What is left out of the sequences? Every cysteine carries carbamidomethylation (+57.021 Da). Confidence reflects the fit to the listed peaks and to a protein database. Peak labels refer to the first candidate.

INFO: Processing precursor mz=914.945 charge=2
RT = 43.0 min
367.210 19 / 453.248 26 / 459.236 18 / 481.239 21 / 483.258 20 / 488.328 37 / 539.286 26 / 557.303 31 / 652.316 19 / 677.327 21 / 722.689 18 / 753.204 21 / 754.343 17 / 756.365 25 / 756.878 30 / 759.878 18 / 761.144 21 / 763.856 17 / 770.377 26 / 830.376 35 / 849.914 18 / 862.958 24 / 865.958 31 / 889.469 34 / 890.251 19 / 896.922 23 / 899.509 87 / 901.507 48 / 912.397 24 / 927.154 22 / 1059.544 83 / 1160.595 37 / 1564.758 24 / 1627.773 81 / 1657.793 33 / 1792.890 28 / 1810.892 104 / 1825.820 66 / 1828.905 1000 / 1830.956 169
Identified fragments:
488.328,y4
899.509,y8
1059.544,y9
1160.595,y10
756.365,y13 2+
770.377,b7
849.914,y15-NH3 2+
912.397,b8-H2O
Call: IGFYSTTCPNAETIVR (90%)
Modifications: only the fixed ones | Chemical formula: C80H125N21O26S | Theoretical neutral mass: 1827.8825 Da | Intensity explained: 14% | Precursor neutral mass: 1827.875 Da

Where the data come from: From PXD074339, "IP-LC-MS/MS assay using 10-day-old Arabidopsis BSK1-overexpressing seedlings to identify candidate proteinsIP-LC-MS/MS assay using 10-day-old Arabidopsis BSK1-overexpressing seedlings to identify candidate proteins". Sampled organism(s): Arabidopsis thaliana. Sample details: material: seedlings; time: 10 days; extract: anti-GFP immunoprecipitation. For digestion, trypsin was used. Mass spectrometer timsTOF Pro, fragmentation CID.